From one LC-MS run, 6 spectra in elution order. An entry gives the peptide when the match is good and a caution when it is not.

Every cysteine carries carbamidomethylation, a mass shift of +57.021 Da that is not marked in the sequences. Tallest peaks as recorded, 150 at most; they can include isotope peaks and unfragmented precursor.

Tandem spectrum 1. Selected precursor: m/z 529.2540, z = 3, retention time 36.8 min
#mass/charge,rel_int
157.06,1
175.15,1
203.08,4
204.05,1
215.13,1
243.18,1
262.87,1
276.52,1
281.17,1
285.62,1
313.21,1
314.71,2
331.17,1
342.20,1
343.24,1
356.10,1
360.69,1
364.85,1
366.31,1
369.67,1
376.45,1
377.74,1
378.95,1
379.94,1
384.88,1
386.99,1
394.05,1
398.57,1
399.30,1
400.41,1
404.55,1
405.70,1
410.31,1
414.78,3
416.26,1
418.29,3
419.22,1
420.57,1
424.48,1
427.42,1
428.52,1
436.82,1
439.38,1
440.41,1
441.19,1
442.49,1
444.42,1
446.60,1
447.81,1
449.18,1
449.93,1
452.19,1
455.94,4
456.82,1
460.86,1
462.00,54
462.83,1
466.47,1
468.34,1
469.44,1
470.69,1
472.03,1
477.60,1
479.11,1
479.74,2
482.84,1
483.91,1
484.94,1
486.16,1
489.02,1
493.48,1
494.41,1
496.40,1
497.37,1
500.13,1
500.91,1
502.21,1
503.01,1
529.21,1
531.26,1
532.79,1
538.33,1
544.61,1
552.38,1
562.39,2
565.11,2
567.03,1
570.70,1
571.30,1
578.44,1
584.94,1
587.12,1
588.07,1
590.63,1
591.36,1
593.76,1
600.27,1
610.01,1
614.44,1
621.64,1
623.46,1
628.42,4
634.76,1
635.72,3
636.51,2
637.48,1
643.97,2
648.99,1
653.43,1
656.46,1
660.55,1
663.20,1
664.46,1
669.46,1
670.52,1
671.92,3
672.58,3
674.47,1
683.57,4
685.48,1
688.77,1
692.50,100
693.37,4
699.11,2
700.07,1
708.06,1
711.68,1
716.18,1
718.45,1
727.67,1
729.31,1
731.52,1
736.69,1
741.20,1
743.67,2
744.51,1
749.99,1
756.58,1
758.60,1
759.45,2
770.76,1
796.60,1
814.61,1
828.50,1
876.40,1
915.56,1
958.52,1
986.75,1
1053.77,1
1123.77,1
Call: SDPYHATT(fo)GPLSPSK
Probability correct: 0.45
Could also be: SDPYHAT(fo)TGPLSPSK 0.45
Same sequence; the site is what is uncertain.
Peaks accounted for for the first candidate: y4 = 418.29 | y6 +PL = 628.42 | y6(2+) = 314.71 | y12(2+) = 643.97 | y13(2+) +P = 692.50 | y13(3+) = 462.00 | b2 +SD = 203.08 | y13-H2O(2+) = 683.57 | y4 isotope = 419.22

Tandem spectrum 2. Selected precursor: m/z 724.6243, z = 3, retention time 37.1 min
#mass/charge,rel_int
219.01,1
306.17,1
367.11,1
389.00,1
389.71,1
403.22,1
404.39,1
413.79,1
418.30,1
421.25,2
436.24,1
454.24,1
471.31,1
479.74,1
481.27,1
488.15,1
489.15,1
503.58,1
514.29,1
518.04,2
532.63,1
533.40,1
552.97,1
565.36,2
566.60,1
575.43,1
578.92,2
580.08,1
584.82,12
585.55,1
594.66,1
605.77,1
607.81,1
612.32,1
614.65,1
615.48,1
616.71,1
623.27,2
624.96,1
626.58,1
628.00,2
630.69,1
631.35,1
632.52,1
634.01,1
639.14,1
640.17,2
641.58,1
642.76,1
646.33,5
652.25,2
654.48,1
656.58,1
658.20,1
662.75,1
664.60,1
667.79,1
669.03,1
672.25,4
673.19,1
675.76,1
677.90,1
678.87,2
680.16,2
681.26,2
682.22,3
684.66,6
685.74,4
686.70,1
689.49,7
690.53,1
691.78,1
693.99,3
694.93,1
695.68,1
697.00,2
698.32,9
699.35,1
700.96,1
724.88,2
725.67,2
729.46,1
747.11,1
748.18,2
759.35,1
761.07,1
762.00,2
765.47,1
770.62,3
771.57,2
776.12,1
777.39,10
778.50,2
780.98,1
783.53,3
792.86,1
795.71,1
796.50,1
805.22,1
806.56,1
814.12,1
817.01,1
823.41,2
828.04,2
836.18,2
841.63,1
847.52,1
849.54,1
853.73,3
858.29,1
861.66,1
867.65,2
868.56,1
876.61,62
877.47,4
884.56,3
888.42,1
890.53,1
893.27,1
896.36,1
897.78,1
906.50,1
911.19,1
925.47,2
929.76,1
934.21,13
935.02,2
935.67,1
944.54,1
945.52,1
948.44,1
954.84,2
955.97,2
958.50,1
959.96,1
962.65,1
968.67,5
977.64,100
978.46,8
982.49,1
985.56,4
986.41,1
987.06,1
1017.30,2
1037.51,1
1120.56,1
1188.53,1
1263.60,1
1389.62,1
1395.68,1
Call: SMSDPDQDFDKEPDS(fo)DSTK
Probability correct: 0.45
Could also be: SMSDPDQDFDKEPDSDS(fo)TK 0.20; SMSDPDQDFDKEPDSDST(fo)K 0.15; SMSDPDQDFDKEPDSDSTK(fo) 0.05
Same sequence; the site is what is uncertain.
Peaks accounted for for the first candidate: y7 = 777.39 | y13(2+) = 770.62 | y14(2+) +D = 828.04 | y15(2+) +P = 876.61 | y15(3+) = 584.82 | y16(2+) +D = 934.21 | y16(3+) = 623.27 | y17(2+) +S = 977.64 | b12(2+) = 698.32 | b12-H2O(2+) = 689.49 | y7 isotope = 778.50

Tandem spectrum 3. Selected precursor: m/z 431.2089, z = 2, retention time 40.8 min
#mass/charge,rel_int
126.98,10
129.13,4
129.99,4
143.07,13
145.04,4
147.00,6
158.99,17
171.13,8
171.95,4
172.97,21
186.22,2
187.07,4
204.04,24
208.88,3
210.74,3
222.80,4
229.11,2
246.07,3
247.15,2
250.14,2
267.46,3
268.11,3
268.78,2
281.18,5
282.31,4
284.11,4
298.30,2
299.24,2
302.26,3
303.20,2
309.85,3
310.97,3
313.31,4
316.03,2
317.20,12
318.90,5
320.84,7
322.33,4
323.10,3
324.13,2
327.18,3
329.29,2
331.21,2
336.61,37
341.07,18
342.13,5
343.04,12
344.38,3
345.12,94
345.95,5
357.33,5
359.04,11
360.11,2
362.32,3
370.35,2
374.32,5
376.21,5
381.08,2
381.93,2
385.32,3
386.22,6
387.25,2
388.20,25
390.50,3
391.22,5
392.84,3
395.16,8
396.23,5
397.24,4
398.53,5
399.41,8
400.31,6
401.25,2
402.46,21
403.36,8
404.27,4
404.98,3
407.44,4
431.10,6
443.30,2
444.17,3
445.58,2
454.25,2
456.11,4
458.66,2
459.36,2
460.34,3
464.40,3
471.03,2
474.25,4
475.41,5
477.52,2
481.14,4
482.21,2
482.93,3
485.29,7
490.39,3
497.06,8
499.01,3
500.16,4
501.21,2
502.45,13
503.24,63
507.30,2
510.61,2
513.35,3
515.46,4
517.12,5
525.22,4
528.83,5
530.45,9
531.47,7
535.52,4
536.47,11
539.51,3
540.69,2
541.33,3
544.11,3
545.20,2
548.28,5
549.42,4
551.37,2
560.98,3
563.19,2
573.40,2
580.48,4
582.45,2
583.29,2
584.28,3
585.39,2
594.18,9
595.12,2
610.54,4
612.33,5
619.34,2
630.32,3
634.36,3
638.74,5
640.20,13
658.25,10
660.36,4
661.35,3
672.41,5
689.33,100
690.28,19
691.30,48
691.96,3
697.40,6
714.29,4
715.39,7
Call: GDWS(fo)ALGK
Probability correct: 0.90
Chemical formula: C38H56N10O13
Bonds covered: 5 of 7
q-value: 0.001
Peaks accounted for: y2 +GK = 204.04 | y3 +L = 317.20 | y4 +A = 388.20 | y5 +S(fo) = 503.24 | y6 +W = 689.33 | y6(2+) = 345.12 | b2 +GD = 172.97 | b3 +W = 359.04 | b6 +S(fo)AL = 658.25 | b3-H2O = 341.07 | b4-H2O = 456.11 | b6-H2O = 640.20 | a2 = 145.04 | imm. W = 158.99 | b3 isotope = 360.11 | y6 isotope = 690.28

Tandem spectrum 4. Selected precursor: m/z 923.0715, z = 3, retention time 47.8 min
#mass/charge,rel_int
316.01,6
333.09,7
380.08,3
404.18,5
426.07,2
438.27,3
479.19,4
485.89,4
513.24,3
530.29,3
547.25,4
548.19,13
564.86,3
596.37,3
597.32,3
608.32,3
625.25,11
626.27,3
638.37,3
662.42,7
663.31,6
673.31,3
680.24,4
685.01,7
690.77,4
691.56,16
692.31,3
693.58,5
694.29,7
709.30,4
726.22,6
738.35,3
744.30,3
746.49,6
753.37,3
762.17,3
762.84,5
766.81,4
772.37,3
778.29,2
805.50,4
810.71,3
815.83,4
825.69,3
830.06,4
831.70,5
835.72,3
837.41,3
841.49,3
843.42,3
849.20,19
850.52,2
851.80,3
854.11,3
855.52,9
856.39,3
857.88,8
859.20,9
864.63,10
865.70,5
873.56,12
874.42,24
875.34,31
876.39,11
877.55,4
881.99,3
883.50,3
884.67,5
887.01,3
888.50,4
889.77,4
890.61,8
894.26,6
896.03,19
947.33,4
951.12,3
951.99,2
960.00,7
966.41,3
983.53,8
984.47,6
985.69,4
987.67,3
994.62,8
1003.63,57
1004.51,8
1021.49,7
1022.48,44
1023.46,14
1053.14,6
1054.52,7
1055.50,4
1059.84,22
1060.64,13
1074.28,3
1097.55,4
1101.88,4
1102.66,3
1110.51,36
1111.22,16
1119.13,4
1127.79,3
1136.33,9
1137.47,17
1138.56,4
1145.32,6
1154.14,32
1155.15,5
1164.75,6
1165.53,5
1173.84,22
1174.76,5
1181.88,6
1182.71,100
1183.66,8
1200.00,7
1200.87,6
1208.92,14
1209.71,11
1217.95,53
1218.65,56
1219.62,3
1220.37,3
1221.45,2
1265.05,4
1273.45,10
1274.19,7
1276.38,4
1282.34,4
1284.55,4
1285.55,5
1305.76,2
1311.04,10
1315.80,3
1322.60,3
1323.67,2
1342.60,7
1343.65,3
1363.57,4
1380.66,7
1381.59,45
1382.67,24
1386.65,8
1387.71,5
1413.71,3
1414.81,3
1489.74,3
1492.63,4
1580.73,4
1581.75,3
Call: M(ox)GQAGSTISNSHAQPFDFPDDSQ(deam)NAK
Probability correct: 0.40
Could also be: M(ox)GQAGSTISNSHAQPFDFPDDSQN(deam)AK 0.15
Same sequence; the site is what is uncertain.
Peaks accounted for for the first candidate: y7 = 778.29 | y8 +P = 875.34 | y9 +F = 1022.48 | y10 +D = 1137.47 | y11 +F = 1284.55 | y12 +P = 1381.59 | y12(2+) = 691.56 | y14 +AQ = 1580.73 | y15(2+) +H = 859.20 | y18(2+) +SNS = 1003.63 | y19(2+) +I = 1059.84 | y22(2+) +GST = 1182.71 | y23(2+) +A = 1217.95 | y25(3+) +GQ = 874.42 | b3 +M(ox)GQ = 333.09 | b4 +A = 404.18 | b14 = 1386.65 | b17(2+) +PFD = 873.56 | b23(2+) = 1218.65 | y12-H2O = 1363.57 | b8-H2O = 744.30 | b17-H2O(2+) = 864.63 | b6 or y5 = 548.19 | y20(2+) or b21(2+) = 1110.51 | y21(2+) or b22(2+) = 1154.14 | b25(2+) or y25(2+) = 1311.04 | y8 isotope = 876.39 | y9 isotope = 1023.46 | y10 isotope = 1138.56 | y12 isotope = 1382.67 | b14 isotope = 1387.71 | y14 isotope = 1581.75

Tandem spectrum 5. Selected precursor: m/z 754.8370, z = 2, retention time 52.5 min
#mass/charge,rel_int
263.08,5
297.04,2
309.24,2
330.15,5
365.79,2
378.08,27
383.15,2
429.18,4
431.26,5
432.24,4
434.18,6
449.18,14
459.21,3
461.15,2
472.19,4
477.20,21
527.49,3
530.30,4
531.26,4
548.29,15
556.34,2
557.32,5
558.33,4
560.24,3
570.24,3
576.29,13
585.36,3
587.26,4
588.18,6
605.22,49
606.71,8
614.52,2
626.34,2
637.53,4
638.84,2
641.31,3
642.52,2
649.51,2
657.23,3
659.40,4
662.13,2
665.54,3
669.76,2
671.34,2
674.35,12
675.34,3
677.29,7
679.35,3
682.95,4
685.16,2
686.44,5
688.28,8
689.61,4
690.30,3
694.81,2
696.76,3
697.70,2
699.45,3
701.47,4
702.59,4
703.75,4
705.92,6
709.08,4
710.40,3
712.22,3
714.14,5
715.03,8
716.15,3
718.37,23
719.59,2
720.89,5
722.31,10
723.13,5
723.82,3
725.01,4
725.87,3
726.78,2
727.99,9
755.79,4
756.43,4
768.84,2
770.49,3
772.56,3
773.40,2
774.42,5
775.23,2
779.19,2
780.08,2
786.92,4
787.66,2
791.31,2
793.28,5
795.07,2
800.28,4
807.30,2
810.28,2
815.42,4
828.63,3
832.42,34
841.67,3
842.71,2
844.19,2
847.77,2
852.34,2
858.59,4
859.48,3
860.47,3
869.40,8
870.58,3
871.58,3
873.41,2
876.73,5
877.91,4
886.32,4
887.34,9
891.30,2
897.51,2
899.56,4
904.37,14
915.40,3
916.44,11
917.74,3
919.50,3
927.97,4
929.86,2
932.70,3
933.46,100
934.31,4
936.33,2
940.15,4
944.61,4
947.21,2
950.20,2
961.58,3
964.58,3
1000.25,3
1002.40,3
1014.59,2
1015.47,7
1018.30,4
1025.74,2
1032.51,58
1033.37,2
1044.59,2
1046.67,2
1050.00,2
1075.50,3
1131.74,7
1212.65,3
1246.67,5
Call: FDDVVTNLGNHYD
Probability correct: 0.99
Chemical formula: C66H93N17O24
Bonds covered: 10 of 12
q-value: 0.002
Termini: one end was not made by the enzyme
Peaks accounted for: y2 +YD = 297.04 | y3 +H = 434.18 | y5 +GN = 605.22 | y6 +L = 718.37 | y7 +N = 832.42 | y8 +T = 933.46 | y9 +V = 1032.51 | y11 +DV = 1246.67 | b2 +FD = 263.08 | b3 +D = 378.08 | b4 +V = 477.20 | b5 +V = 576.29 | b6 +T = 677.29 | b7 +N = 791.31 | b8 +L = 904.37 | b9 +G = 961.58 | b10 +N = 1075.50 | b11 +H = 1212.65 | y5-H2O = 587.26 | y8-H2O = 915.40 | y8-NH3 = 916.44 | y9-NH3 = 1015.47 | b4-H2O = 459.21 | b8-NH3 = 887.34 | a4 = 449.18 | y4 or a5 = 548.29 | y8 isotope = 934.31 | y9 isotope = 1033.37

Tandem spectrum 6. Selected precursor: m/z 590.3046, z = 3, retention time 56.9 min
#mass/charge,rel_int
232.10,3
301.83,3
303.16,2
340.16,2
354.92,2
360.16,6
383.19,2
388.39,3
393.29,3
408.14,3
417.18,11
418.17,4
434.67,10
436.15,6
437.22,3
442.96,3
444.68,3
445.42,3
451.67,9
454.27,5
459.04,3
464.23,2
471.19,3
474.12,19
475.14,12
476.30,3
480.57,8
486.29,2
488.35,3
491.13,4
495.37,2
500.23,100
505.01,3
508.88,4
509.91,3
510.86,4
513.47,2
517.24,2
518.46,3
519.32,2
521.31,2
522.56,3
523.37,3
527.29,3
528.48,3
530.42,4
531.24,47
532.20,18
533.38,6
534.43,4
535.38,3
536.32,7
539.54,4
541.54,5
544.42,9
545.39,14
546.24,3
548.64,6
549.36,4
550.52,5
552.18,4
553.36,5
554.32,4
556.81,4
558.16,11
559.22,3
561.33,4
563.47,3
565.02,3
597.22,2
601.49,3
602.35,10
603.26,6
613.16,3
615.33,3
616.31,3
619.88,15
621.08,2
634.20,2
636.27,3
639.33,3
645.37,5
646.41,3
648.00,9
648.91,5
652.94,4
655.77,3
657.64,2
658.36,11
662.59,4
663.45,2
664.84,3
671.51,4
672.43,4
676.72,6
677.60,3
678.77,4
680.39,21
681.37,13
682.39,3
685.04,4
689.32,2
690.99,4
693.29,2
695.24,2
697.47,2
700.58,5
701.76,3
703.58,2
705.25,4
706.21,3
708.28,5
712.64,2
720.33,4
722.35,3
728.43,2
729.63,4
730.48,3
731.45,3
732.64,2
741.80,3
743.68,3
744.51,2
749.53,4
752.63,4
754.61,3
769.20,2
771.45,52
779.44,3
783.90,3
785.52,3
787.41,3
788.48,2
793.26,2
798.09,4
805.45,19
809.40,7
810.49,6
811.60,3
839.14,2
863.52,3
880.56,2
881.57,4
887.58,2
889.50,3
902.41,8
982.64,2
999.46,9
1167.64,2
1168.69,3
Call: GPDLALLEATGGAAGGGGAGR isolated at M+1
Probability correct: 0.99
Chemical formula: C73H122N24O27
Bonds covered: 12 of 20
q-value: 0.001
Peaks accounted for: y2 +GR = 232.10 | y3 +A = 303.16 | y4 +G = 360.16 | y5 +G = 417.18 | y6 +G = 474.12 | y7 +G = 531.24 | y8 +A = 602.35 | y11 +GGA = 787.41 | b4 = 383.19 | b5 +A = 454.27 | b7 +LL = 680.39 | b8 +E = 809.40 | b15(2+) = 648.00 | y5 isotope = 418.17 | y7 isotope = 532.20

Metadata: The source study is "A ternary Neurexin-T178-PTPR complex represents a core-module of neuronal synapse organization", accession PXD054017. Organisms in this study: Mus musculus and Rattus norvegicus. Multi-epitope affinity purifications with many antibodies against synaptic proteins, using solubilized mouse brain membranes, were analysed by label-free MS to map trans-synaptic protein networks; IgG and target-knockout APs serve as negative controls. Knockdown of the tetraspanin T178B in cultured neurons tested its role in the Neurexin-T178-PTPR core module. Sample conditions: material: brain membrane fraction; treatment: affinity purification with anti-XKR6; method: Orbitrap Elite, CID top10. The proteins had been digested by trypsin. Fragment m/z values are accurate only to about 0.5.